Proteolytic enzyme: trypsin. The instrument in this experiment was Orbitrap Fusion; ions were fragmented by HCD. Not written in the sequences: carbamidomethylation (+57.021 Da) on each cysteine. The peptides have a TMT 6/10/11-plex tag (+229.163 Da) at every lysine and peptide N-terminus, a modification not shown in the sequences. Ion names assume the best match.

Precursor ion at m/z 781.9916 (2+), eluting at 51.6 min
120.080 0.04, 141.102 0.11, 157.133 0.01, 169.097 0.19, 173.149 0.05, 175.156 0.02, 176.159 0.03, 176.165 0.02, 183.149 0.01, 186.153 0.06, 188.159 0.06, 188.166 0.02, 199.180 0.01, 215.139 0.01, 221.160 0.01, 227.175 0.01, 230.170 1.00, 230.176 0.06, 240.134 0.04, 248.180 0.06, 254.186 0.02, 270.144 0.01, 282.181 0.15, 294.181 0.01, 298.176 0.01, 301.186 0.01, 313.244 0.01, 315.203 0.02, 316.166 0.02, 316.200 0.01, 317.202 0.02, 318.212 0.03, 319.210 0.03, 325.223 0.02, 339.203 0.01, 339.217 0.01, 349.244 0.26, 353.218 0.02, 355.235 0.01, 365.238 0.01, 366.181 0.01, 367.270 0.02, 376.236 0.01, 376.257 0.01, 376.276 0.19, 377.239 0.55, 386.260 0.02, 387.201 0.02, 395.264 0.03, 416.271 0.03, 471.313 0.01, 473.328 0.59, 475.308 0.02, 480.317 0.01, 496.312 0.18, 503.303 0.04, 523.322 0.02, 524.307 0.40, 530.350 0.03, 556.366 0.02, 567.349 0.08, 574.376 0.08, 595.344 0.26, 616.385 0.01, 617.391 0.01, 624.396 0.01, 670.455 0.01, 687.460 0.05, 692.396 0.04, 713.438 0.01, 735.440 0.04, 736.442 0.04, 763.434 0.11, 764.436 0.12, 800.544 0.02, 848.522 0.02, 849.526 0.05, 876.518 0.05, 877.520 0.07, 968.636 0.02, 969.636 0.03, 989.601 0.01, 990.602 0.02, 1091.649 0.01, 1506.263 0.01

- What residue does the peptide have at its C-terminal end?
  It is lysine (K).

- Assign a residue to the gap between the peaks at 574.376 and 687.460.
  Between the peaks lies a gap of 113.084, matching leucine or isoleucine (L/I), for which the residue mass is 113.084.

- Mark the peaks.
  120.080 (immonium F) | 141.102 (internal AP-CO) | 169.097 (internal AP) | 199.180 (internal IL-CO) | 215.139 (internal LT) | 227.175 (internal IL) | 230.170 (cleaved tag) | 240.134 (internal APA) | 282.181 (internal PAI) | 316.166 (internal FAP) | 349.244 (a1) | 353.218 (internal APAI) | 376.276 (y1) | 377.239 (b1) | 387.201 (internal FAPA) | 395.264 (internal PAIL) | 473.328 (y2) | 496.312 (a2) | 524.307 (b2) | 556.366 (y3-H2O) | 567.349 (a3) | 574.376 (y3) | 595.344 (b3) | 687.460 (y4) | 692.396 (b4) | 735.440 (a5) | 763.434 (b5) | 800.544 (y5) | 848.522 (a6) | 876.518 (b6) | 968.636 (y7) | 989.601 (b7)

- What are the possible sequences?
  FFAPAILTPK
Probability correct: 99%

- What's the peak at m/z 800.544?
  At m/z 800.544 the ion is y5, which denotes the last 5 residues (ILTPK), charge 1+.